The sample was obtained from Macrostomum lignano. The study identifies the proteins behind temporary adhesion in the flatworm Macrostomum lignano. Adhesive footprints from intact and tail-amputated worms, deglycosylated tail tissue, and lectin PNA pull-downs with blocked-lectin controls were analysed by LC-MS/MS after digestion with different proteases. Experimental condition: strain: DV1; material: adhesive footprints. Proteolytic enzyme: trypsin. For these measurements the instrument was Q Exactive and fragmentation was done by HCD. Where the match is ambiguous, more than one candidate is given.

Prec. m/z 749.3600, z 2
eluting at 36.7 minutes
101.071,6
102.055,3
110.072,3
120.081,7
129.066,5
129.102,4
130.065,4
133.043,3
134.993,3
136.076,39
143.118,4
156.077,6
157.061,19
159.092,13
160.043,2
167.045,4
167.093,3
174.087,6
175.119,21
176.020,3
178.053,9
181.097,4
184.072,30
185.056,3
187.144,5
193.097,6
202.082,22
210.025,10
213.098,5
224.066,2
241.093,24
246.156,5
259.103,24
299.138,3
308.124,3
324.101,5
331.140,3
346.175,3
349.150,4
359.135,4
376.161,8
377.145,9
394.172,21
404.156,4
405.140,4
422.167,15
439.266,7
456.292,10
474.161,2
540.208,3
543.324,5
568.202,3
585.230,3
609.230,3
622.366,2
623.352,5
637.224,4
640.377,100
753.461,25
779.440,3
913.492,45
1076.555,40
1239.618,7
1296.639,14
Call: (cam)-GSGYYC(cam)LPSPLAR (tentative)
Neutral mass: 1496.705 Da
Marked peaks: {"imm(C(cam))": 133.04, "imm(Y)": 136.08, "a2": 174.09, "y1": 175.12, "b2-H2O": 184.07, "b2": 202.08, "b3-H2O": 241.09, "y2": 246.16, "b3": 259.10, "int(SGY)": 308.12, "int(YC(cam))": 324.10, "a4": 394.17, "b4-H2O": 404.16, "b4": 422.17, "y4-NH3": 439.27, "y4": 456.29, "y5": 543.32, "b5": 585.23, "y6-H2O": 622.37, "y6-NH3": 623.35, "y6": 640.38, "y7": 753.46, "y8": 913.49, "y9": 1076.56, "y10": 1239.62, "y11": 1296.64}